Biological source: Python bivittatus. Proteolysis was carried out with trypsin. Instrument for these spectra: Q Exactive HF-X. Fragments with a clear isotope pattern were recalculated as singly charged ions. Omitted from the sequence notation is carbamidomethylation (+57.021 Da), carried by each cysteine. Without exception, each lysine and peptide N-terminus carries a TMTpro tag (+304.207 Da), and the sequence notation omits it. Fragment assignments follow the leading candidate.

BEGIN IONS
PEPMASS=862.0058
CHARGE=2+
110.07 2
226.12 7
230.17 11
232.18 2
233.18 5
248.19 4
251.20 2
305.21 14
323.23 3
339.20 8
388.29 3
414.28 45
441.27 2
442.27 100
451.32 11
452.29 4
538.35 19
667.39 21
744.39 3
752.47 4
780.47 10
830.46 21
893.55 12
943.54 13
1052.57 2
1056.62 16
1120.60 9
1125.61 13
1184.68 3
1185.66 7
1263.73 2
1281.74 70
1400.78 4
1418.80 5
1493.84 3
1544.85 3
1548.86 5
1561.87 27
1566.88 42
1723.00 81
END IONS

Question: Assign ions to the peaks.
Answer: immonium H at 110.07 | internal-PQ at 226.12 | intact tag at 305.21 | internal-PQL at 339.20 | a(1) at 414.28 | b(1) at 442.27 | y(1) at 451.32 | internal-PQLL at 452.29 | y(2) at 538.35 | internal-PQLLYE at 744.39 | a(4) at 752.47 | b(4) at 780.47 | y(4) at 830.46 | b(5) at 893.55 | y(5) at 943.54 | b(6) at 1056.62 | y(7) at 1184.68 | b(7) at 1185.66 | y(8)-H2O at 1263.73 | y(8) at 1281.74 | parent at 1723.00

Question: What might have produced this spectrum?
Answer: HPQLLYESK (very high)